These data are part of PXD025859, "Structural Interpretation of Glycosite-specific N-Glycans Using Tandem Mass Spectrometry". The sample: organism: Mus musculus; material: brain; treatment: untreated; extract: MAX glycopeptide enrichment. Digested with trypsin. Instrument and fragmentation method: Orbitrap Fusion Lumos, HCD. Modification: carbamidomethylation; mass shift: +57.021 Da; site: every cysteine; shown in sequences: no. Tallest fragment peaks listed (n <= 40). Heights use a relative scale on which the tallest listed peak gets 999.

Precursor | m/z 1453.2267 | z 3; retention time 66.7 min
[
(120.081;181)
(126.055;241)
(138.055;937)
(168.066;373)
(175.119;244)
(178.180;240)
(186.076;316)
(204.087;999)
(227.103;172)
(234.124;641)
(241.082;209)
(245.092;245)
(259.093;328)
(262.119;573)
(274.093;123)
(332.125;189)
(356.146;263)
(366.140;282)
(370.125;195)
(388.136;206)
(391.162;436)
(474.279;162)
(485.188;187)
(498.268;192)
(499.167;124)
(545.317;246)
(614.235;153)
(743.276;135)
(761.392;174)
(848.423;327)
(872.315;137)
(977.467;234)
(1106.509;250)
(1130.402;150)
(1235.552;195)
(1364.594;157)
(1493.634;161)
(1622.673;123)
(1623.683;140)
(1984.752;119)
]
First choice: NFEPEEEEEEEEYEEEDEEYEEEEEEESSEAGNKR (probable, 90%)
PTMs: none | Monoisotopic mass: 4356.6270 Da | Bond coverage: 13 of 34 | Protein: [F-actin]-monooxygenase MICAL3 (Mical3, Q8CJ19) | Species: Mus musculus | Observed mass: 4356.658 Da | Stretches of unproven order: N1-F2, P4-E21, S29-E30, G32-K34
Assignments:
y1	175.12
y4	474.28
y5	545.32
y7	761.39
y8	848.42
y9	977.47
y10	1106.51
y11	1235.55
y12	1364.59
y13	1493.63
y14	1622.67
b2	262.12
b3	391.16
b2-NH3	245.09
a2	234.12
EP internal	227.10
EE-H2O internal	241.08
EE internal	259.09
EPE internal	356.15
EEE-H2O internal	370.13
EEE internal	388.14
EPEE internal	485.19
PEEEE internal	614.24
PEEEEE internal	743.28
immonium F	120.08
y14 isotope	1623.68